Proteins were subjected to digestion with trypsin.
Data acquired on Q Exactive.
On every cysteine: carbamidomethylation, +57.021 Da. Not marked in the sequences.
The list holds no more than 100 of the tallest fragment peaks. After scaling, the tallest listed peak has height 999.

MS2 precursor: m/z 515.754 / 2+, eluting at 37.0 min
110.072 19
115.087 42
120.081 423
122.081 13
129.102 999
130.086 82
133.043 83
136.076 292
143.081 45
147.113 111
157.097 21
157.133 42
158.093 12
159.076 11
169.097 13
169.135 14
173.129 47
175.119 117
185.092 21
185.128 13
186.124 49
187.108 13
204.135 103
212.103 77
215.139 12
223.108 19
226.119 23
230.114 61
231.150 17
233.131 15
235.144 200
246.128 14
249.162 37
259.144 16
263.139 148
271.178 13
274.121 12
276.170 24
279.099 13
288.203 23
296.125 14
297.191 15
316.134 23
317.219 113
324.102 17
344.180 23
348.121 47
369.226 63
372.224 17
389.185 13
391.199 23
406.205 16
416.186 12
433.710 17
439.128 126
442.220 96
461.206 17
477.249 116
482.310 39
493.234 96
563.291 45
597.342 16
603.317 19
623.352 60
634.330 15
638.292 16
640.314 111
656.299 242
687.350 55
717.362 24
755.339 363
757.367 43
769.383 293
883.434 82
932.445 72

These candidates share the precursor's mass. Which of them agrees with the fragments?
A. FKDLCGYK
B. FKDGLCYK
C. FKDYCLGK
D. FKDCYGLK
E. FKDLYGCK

C, peptide FKDYCLGK. Matching b and y ions: 7 for A, 7 for B, 10 for C, 8 for D and 7 for E.

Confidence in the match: 99%
Matched peaks: 120.08 -> Imm-F | 129.10 -> y1-H2O | 130.09 -> y1-NH3 | 133.04 -> Imm-C(cam) | 136.08 -> Imm-Y | 147.11 -> y1 | 186.12 -> y2-H2O | 187.11 -> y2-NH3 | 204.14 -> y2 | 259.14 -> b2-NH3 | 276.17 -> b2 | 317.22 -> y3 | 391.20 -> b3 | 433.71 -> y7-NH3++ | 439.13 -> internal-DYC | 442.22 -> y7++ | 477.25 -> y4 | 640.31 -> y5 | 755.34 -> y6 | 883.43 -> y7